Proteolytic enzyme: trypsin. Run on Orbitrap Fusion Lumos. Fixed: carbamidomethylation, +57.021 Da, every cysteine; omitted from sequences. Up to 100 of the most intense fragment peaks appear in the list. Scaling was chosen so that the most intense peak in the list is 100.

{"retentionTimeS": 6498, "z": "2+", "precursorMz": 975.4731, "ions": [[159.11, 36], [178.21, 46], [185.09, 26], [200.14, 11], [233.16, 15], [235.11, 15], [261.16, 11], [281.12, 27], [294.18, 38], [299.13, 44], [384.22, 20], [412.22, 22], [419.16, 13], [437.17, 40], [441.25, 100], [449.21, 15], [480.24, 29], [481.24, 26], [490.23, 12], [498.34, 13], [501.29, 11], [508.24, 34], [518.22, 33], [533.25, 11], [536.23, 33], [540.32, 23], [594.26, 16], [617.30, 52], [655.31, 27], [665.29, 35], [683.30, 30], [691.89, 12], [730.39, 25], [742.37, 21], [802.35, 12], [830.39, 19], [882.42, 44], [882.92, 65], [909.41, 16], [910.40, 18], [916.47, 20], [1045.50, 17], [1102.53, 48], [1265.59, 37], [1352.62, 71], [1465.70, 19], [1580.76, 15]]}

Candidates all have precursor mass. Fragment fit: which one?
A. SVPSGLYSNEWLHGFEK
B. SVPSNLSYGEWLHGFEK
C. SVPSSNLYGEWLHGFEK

B
The number of matched b and y ions is 6 for A, 10 for B and 8 for C.

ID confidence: almost certain
Identified fragments: 159.11 a2; 281.12 int(PSN-H2O); 299.13 int(PSN); 412.22 int(PSNL); 437.17 int(SYGE); 480.24 y4; 617.30 y5; 730.39 y6; 882.42 y15(2+); 882.92 y15(2+) iso1; 916.47 y7; 1045.50 y8; 1102.53 y9; 1265.59 y10; 1352.62 y11; 1465.70 y12